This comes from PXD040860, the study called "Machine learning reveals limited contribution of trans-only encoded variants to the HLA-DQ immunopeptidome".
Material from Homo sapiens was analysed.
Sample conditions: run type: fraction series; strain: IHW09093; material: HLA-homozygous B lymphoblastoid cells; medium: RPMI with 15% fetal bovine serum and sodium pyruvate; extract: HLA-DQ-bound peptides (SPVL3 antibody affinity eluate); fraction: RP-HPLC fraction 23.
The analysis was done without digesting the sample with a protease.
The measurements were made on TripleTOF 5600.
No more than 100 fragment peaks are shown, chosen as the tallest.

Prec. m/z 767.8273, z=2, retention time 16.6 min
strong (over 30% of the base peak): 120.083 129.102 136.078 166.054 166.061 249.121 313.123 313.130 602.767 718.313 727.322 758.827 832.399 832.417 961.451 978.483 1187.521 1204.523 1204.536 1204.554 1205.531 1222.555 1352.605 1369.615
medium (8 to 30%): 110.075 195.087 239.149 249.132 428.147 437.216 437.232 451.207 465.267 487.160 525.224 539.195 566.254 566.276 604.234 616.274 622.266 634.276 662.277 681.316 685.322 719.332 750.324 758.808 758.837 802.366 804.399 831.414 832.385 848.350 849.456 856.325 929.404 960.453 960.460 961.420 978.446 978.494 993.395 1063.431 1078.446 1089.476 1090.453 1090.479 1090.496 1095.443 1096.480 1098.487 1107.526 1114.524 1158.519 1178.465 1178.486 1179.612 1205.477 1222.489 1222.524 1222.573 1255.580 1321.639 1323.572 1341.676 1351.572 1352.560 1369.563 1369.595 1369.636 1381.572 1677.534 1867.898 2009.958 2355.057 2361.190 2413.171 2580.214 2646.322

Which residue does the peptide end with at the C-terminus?
Methionine, written M.

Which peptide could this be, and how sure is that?
QDLGQHGLEEDFM(+15.99)
Match confidence: 0.99

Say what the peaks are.
166.054  y1
313.123  y2
1205.531  b11-NH3
120.083  F immonium
249.121  y2-CH4SO
832.399  b8-NH3
1204.523  b11-H2O
758.827  precursor-H2O 2+
961.451  b9-NH3
718.313  b7-H2O
602.767  b11-H2O 2+
1222.524  b11
993.395  y8
662.277  b6-NH3
437.216  internal-HGLE
1369.595  b12
428.147  y3
978.446  b9
1352.560  b12-NH3
1090.479  b10-NH3
1089.476  b10-H2O
856.325  y7
831.414  b8-H2O
1178.486  y10
1107.526  b10
525.224  b5-NH3
1351.572  b12-H2O
960.453  b9-H2O

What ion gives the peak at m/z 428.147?
The ion observed at m/z 428.147 is y3. It represents the last 3 residues (DFM), charge 1+.